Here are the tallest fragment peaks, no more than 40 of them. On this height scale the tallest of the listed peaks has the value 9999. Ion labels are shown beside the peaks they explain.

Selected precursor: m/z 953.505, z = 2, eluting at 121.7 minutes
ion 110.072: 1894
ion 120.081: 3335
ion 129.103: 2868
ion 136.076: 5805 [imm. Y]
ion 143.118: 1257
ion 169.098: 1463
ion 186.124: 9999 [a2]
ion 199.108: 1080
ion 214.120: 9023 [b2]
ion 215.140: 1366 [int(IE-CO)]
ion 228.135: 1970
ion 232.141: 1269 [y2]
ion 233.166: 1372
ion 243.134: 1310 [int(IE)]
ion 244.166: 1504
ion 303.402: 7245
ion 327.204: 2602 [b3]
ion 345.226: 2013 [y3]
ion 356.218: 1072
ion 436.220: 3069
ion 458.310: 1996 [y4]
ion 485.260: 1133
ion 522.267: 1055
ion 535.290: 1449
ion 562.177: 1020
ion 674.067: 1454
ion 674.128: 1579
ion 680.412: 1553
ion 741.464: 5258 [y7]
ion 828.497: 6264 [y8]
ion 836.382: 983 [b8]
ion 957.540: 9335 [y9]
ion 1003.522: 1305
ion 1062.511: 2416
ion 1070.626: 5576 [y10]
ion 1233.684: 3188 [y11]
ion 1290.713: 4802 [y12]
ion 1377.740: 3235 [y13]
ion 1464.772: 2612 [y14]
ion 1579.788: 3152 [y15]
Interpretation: NVLDSSGYIESPSVILGR, 99%
Mods: none; Calculated monoisotopic mass: 1904.9844 Da; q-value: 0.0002; Source protein: SD01848p (CPT2, Q8MQY1); Species: Drosophila melanogaster; Specificity: one end was not made by the enzyme; Order not shown by the fragments: N1-V2, P12-V14, G17-R18

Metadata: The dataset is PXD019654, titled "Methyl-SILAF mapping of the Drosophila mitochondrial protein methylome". The sample was obtained from Drosophila melanogaster. The peptides result from digestion with trypsin. Fragmentation | HCD.